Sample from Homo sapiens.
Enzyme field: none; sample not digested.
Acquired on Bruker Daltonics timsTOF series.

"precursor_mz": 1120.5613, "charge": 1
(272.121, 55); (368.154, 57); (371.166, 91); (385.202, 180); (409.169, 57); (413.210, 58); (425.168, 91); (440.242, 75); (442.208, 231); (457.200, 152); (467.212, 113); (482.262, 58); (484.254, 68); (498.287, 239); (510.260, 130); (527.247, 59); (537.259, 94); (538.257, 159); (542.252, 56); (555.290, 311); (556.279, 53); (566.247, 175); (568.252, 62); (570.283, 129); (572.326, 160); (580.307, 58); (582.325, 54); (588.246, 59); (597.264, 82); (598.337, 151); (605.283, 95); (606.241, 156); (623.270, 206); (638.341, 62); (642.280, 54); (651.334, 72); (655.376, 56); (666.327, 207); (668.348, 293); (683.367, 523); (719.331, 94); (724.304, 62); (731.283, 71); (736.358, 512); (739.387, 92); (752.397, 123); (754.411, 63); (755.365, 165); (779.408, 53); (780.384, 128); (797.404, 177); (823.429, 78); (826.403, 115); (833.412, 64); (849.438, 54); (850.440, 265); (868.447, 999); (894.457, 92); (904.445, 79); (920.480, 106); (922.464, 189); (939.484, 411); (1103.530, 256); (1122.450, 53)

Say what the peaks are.
y5 566.25
y6 623.27
y7 736.36
y8 849.44
y9 920.48
b3 272.12
b4 385.20
b5 498.29
b7 683.37
b8 797.40
b9 868.45
b10 939.48
y6-17 606.24
y7-17 719.33
b7-17 666.33
b8-18 779.41
b8-17 780.38
b9-18 850.44
b10-17 922.46
a7 655.38
parent-17 1103.53
internal-GQNA 371.17
internal-LGQN 413.21

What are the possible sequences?
AEAILGQNAAY, 0.99

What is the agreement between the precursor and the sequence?
By calculation the m/z is 1120.5633, which means an error of -1.8 ppm.